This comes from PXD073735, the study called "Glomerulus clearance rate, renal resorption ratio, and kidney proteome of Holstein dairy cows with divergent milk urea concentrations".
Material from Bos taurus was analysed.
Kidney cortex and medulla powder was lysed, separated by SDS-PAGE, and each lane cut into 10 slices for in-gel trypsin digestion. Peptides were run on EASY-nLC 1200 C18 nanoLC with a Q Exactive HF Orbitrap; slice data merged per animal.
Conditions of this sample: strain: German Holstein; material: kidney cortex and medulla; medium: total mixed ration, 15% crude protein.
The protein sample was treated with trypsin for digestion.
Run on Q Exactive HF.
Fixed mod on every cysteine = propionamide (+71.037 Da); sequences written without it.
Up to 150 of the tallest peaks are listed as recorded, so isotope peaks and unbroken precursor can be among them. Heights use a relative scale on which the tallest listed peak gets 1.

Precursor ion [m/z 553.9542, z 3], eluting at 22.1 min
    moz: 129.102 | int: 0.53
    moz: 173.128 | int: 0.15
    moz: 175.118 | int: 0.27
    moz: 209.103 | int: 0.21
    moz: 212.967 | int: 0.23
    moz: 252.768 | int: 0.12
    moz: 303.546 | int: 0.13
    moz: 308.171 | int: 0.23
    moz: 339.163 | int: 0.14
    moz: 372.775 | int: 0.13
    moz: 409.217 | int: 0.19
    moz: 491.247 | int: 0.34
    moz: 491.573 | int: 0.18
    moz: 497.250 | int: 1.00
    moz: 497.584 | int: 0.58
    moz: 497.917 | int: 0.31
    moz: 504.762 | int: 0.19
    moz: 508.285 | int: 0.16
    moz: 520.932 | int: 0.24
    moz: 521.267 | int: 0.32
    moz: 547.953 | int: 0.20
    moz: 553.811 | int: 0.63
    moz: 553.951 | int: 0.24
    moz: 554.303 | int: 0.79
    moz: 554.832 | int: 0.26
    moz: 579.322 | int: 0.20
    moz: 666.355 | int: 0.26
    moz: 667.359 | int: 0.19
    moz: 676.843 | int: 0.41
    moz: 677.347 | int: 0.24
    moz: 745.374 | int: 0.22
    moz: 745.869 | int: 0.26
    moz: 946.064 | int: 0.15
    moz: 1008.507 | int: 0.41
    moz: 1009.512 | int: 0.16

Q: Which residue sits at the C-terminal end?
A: R, arginine.

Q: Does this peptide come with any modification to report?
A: No, none.

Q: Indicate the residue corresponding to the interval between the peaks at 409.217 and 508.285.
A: A difference of 99.068 is observed; it matches valine (V), residue mass 99.068.

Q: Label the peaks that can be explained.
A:
- 175.12: y1
- 308.17: b3
- 409.22: y3
- 497.25: y14³⁺
- 497.58: y14³⁺ M+1
- 497.92: y14³⁺ M+2
- 504.76: y10²⁺
- 508.29: y4
- 520.93: y15³⁺
- 521.27: y15³⁺ M+1
- 547.95: parent-H2O³⁺
- 553.95: parent³⁺
- 579.32: y5
- 666.36: y6
- 667.36: y6 M+1
- 676.84: y13²⁺
- 677.35: y13²⁺ M+1
- 745.37: y14²⁺
- 745.87: y14²⁺ M+1
- 1008.51: y10
- 1009.51: y10 M+1

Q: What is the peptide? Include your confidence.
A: VAHSEKPGSTSAVSFR
Confidence: 99%